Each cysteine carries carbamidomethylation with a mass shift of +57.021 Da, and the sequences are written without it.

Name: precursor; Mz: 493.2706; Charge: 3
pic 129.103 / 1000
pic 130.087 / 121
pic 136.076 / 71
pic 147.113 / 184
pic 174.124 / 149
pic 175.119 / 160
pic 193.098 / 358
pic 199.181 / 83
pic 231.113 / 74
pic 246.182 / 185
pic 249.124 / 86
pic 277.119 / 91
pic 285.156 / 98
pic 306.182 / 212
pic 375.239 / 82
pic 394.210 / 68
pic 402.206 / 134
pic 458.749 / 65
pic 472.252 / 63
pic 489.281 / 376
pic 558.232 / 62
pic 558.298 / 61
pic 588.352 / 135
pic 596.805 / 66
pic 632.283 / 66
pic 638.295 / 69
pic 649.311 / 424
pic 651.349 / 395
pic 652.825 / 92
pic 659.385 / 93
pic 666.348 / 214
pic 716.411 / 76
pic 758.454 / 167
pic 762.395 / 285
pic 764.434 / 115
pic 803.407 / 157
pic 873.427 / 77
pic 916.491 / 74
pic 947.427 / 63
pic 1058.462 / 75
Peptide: unassigned

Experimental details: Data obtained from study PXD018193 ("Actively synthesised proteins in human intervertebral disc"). Organism of origin: Homo sapiens. Conditions of this sample: material: nucleus pulposus; clinical group: adolescent idiopathic scoliosis (young, non-degenerated); treatment: ex vivo explant culture with heavy arginine and lysine in hypoxia (1% oxygen); time: 7 days; medium: arginine- and lysine-free alpha-MEM with 10% dialysed FBS, Arg6 and Lys4. Peptides were generated by digestion with trypsin. Fragmentation: HCD; instrument: Orbitrap Fusion Lumos.